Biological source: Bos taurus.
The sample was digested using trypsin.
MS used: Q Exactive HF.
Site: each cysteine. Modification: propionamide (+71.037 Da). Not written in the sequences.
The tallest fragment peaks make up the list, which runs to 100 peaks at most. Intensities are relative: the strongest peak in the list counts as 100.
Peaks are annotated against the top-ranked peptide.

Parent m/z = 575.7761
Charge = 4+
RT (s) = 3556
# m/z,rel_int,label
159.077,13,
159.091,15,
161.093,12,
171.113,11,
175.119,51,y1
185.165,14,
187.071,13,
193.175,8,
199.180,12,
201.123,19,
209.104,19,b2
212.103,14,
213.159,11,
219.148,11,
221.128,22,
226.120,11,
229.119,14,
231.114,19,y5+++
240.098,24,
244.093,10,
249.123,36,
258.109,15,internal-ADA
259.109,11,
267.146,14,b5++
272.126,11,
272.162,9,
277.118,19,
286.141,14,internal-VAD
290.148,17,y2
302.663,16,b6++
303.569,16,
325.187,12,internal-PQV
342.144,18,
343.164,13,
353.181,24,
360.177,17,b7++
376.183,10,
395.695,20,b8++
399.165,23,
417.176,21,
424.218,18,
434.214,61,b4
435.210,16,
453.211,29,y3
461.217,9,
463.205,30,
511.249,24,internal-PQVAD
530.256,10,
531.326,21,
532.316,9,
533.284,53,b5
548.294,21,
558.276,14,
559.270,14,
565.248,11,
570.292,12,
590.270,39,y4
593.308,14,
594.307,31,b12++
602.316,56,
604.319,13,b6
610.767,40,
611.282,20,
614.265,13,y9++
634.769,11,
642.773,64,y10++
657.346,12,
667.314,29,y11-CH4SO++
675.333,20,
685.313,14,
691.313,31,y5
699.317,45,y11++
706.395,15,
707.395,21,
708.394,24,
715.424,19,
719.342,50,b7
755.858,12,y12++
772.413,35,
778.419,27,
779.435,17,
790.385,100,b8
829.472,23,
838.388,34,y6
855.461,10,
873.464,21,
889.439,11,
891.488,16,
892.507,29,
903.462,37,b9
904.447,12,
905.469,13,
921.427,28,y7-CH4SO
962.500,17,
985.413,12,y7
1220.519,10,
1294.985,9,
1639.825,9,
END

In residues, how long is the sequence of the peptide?
20 amino acid residues.

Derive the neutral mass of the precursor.
Computed: 2299.075 Da. Method: (m/z − 1.00728) × 4.

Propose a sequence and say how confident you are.
HAPQVADAILGNQM[Oxidation]FTHYDR
Certainty: secure, 99%

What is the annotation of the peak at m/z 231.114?
m/z 231.114 is due to y5+++, that is, the last 5 residues (THYDR), charge 3+.

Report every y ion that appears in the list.
y1, y2, y3, y4, y5, y6, y7, y9, y10, y11 and y12.

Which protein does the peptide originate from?
Clathrin heavy chain 1 (CLTC, P49951), residues 591 to 610.